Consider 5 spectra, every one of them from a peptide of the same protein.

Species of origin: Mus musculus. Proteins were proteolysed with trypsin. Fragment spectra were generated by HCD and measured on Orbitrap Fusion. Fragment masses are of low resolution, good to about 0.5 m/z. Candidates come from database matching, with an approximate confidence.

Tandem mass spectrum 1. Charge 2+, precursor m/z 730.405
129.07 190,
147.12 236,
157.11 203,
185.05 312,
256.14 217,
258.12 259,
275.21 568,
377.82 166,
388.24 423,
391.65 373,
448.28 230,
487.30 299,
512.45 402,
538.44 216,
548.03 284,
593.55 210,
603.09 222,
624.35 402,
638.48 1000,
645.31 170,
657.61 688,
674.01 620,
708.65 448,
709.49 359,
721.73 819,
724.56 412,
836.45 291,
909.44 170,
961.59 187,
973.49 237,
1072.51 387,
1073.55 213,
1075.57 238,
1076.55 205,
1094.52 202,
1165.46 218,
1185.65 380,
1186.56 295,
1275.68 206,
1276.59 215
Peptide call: IAAENSLHHVLQK (very strong, 99%)
Identified fragments:
129.07 190 [y1-H2O],
147.12 236 [y1],
157.11 203 [a2],
185.05 312 [b2],
256.14 217 [b3],
258.12 259 [y2-NH3],
275.21 568 [y2],
377.82 166 [?],
388.24 423 [y3],
391.65 373 [?],
448.28 230 [?],
487.30 299 [y4],
512.45 402 [?],
538.44 216 [y9 2+],
548.03 284 [?],
593.55 210 [b11 2+],
603.09 222 [y10 2+],
624.35 402 [y5],
638.48 1000 [y11 2+],
645.31 170 [?],
657.61 688 [b12 2+],
674.01 620 [y12 2+],
708.65 448 [?],
709.49 359 [?],
721.73 819 [precursor-H2O 2+],
724.56 412 [?],
836.45 291 [b8],
909.44 170 [?],
961.59 187 [y8],
973.49 237 [b9],
1072.51 387 [b10],
1073.55 213 [b10 iso1],
1075.57 238 [y9],
1076.55 205 [y9 iso1],
1094.52 202 [?],
1165.46 218 [?],
1185.65 380 [b11],
1186.56 295 [b11 iso1],
1275.68 206 [y11],
1276.59 215 [?]

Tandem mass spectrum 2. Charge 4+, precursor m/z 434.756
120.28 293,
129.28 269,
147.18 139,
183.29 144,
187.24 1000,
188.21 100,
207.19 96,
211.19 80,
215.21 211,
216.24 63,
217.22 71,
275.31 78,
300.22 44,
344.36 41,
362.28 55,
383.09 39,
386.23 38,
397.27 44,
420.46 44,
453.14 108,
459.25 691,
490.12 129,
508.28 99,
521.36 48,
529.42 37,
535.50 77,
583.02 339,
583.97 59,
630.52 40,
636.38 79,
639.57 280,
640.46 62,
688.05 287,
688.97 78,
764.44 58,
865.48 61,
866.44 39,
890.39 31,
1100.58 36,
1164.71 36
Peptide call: TIFPLGELTKDFVKK (very strong, 99%)
Identified fragments:
120.28 293 [F immonium],
129.28 269 [y1-H2O or y2-H2O 2+],
147.18 139 [y1],
183.29 144 [?],
187.24 1000 [a2],
188.21 100 [?],
207.19 96 [?],
211.19 80 [?],
215.21 211 [b2],
216.24 63 [?],
217.22 71 [?],
275.31 78 [y2],
300.22 44 [?],
344.36 41 [?],
362.28 55 [b3],
383.09 39 [?],
386.23 38 [?],
397.27 44 [?],
420.46 44 [?],
453.14 108 [y12-H2O 3+],
459.25 691 [b4],
490.12 129 [y8 2+],
508.28 99 [y13 3+],
521.36 48 [y4],
529.42 37 [?],
535.50 77 [?],
583.02 339 [y10 2+],
583.97 59 [?],
630.52 40 [y11-H2O 2+],
636.38 79 [y5],
639.57 280 [y11 2+],
640.46 62 [?],
688.05 287 [y12 2+],
688.97 78 [?],
764.44 58 [y6],
865.48 61 [y7],
866.44 39 [y7 iso1],
890.39 31 [?],
1100.58 36 [b10],
1164.71 36 [y10]

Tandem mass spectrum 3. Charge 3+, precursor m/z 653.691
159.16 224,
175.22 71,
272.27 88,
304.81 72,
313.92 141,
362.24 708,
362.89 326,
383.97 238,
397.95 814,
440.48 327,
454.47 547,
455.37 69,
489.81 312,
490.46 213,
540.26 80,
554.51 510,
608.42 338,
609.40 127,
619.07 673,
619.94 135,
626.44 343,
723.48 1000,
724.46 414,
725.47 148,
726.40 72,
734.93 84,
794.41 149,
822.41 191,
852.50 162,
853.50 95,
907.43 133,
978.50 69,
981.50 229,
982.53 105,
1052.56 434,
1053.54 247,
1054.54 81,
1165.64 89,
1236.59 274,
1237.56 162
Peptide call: TNRVHWIAEEPPAALVR (very strong, 99%)
Identified fragments:
159.16 224 [W immonium],
175.22 71 [y1],
272.27 88 [?],
304.81 72 [b5 2+],
313.92 141 [y6 2+],
362.24 708 [y7 2+],
362.89 326 [?],
383.97 238 [?],
397.95 814 [b6 2+],
440.48 327 [?],
454.47 547 [b7 2+],
455.37 69 [?],
489.81 312 [b8 2+],
490.46 213 [?],
540.26 80 [?],
554.51 510 [b9 2+],
608.42 338 [b5 or y6-H2O],
609.40 127 [?],
619.07 673 [b10 2+],
619.94 135 [?],
626.44 343 [y6],
723.48 1000 [y7],
724.46 414 [y7 iso1],
725.47 148 [?],
726.40 72 [?],
734.93 84 [?],
794.41 149 [b6 or y14 2+],
822.41 191 [?],
852.50 162 [y8],
853.50 95 [y8 iso1],
907.43 133 [b7],
978.50 69 [b8],
981.50 229 [y9],
982.53 105 [y9 iso1],
1052.56 434 [y10],
1053.54 247 [y10 iso1],
1054.54 81 [?],
1165.64 89 [y11],
1236.59 274 [b10],
1237.56 162 [b10 iso1]

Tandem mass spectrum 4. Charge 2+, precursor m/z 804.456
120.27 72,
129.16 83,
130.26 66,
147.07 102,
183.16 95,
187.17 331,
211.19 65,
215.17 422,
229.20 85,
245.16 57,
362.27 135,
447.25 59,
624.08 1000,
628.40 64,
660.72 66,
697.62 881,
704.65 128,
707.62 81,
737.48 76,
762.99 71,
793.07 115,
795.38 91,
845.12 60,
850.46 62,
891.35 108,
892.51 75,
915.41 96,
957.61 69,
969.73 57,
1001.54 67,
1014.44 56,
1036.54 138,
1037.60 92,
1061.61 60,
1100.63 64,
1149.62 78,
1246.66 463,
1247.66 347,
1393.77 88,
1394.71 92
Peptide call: TIFPLGELTKDFVK (very strong, 99%)
Identified fragments:
120.27 72 [F immonium],
129.16 83 [y1-H2O],
130.26 66 [?],
147.07 102 [y1],
183.16 95 [?],
187.17 331 [a2],
211.19 65 [?],
215.17 422 [b2],
229.20 85 [y2-NH3],
245.16 57 [?],
362.27 135 [b3],
447.25 59 [?],
624.08 1000 [y11 2+],
628.40 64 [?],
660.72 66 [?],
697.62 881 [y12 2+],
704.65 128 [?],
707.62 81 [?],
737.48 76 [y6],
762.99 71 [?],
793.07 115 [?],
795.38 91 [precursor-H2O 2+],
845.12 60 [?],
850.46 62 [y7],
891.35 108 [?],
892.51 75 [?],
915.41 96 [?],
957.61 69 [?],
969.73 57 [?],
1001.54 67 [?],
1014.44 56 [?],
1036.54 138 [y9],
1037.60 92 [y9 iso1],
1061.61 60 [?],
1100.63 64 [b10],
1149.62 78 [y10],
1246.66 463 [y11],
1247.66 347 [y11 iso1],
1393.77 88 [y12],
1394.71 92 [y12 iso1]

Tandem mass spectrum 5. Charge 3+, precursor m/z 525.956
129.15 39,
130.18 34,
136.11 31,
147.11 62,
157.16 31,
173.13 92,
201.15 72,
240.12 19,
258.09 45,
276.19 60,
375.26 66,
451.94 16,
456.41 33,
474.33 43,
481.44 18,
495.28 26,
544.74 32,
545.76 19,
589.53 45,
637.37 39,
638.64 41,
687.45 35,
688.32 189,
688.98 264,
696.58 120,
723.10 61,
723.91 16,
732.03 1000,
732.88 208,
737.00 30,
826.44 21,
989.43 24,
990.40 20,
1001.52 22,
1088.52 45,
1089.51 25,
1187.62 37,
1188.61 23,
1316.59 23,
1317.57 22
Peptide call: ISGLREPWYVVEK (very strong, 99%)
Identified fragments:
129.15 39 [y1-H2O],
130.18 34 [?],
136.11 31 [Y immonium],
147.11 62 [y1],
157.16 31 [?],
173.13 92 [a2],
201.15 72 [b2],
240.12 19 [b3-H2O],
258.09 45 [?],
276.19 60 [y2],
375.26 66 [y3],
451.94 16 [?],
456.41 33 [?],
474.33 43 [y4],
481.44 18 [?],
495.28 26 [?],
544.74 32 [?],
545.76 19 [?],
589.53 45 [?],
637.37 39 [y5],
638.64 41 [?],
687.45 35 [?],
688.32 189 [y11 2+],
688.98 264 [?],
696.58 120 [?],
723.10 61 [y12-H2O 2+],
723.91 16 [?],
732.03 1000 [y12 2+],
732.88 208 [?],
737.00 30 [?],
826.44 21 [?],
989.43 24 [?],
990.40 20 [?],
1001.52 22 [?],
1088.52 45 [?],
1089.51 25 [?],
1187.62 37 [y9-H2O],
1188.61 23 [?],
1316.59 23 [?],
1317.57 22 [?]

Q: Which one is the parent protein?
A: Mitochondrial tRNA-specific 2-thiouridylase 1 (Trmu, Q9DAT5).

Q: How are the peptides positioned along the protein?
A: TIFPLGELTKDFVK (188-201), TIFPLGELTKDFVKK (188-202), IAAENSLHHVLQK (203-215), ISGLREPWYVVEK (270-282), TNRVHWIAEEPPAALVR (307-323).

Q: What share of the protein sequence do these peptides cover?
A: The peptides include 58 of the 417 residues of the protein (14%).